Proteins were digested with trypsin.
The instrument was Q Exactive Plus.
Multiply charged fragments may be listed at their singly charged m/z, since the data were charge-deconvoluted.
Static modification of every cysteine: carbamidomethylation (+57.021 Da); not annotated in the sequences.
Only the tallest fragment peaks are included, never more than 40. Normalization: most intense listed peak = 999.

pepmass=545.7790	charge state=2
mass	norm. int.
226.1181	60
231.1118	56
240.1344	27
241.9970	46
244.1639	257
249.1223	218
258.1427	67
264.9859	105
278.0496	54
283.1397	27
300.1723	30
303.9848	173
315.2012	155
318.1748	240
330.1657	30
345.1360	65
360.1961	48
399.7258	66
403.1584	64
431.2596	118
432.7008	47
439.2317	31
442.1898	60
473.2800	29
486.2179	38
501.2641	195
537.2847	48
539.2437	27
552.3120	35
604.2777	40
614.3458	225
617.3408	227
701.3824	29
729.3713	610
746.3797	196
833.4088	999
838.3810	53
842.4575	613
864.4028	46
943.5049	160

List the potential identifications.
SGLSEWLGNK
Probability correct: 99%

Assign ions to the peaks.
mz,ion
318.1748,y3
431.2596,y4
617.3408,y5
746.3797,y6
833.4088,y7
258.1427,b3
240.1344,b3-H2O
330.1657,int LSE
403.1584,int SEW

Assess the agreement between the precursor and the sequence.
m/z calculated: 545.7800. Resulting error: -1.9 ppm.

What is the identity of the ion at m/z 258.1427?
The identity of the m/z 258.1427 peak is b3: the first 3 residues (SGL), charge 1+.